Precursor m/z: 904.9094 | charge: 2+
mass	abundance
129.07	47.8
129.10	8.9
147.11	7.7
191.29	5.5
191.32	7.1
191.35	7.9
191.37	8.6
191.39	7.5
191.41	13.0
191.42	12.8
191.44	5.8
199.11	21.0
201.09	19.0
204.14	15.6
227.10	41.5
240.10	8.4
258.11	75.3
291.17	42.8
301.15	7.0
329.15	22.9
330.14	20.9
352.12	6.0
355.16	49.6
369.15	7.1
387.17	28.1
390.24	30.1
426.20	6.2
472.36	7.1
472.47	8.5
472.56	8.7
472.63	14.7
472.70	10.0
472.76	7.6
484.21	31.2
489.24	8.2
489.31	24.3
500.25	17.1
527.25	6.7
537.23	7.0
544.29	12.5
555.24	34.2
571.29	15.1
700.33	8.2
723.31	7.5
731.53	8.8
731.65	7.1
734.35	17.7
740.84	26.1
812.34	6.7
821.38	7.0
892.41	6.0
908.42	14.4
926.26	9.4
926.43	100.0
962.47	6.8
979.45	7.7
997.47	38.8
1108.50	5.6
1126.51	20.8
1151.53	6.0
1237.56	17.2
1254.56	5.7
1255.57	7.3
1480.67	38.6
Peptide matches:
#1 GAEAPEQEAPEEALGHSS [99%]
Mods: none | Elemental formula: C74H113N21O32 | Calculated monoisotopic mass: 1807.7861 Da | Precursor error: +10.1 ppm | Matched intensity: 68% | Bonds covered: 13 of 17 | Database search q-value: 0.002 | Protein match: Structure-specific endonuclease subunit SLX4 (SLX4, Q8IY92) | Residues: 940-957 | Taxon: Homo sapiens | Order not shown by the fragments: G1-A2, P10-E11, H16-S18
Peak annotations: 330.14 y3, 387.17 y4, 500.25 y5, 571.29 y6, 700.33 y7, 926.43 y9, 997.47 y10, 1126.51 y11, 1254.56 y12, 1480.67 y14, 740.84 y14²⁺, 129.07 b2, 258.11 b3, 329.15 b4, 426.20 b5, 555.24 b6, 812.34 b8, 369.15 y4-H2O, 908.42 y9-H2O, 979.45 y10-H2O, 1108.50 y11-H2O, 1237.56 y12-NH3, 240.10 b3-H2O, 537.23 b6-H2O, 301.15 a4, 527.25 a6, 199.11 int. PE-CO, 201.09 int. AE, 227.10 int. PE, 355.16 int. PEQ, 484.21 int. PEQE, 1255.57 y12 iso1

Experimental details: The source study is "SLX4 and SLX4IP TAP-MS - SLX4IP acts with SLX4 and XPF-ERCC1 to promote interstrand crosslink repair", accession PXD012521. Species: Homo sapiens. Recorded for this sample: strain: HEK293T; material: cells; treatment: untreated; extract: tandem affinity purification (streptavidin and S-protein beads). Protease used: trypsin. MS2 spectra: HCD, acquired on Q Exactive.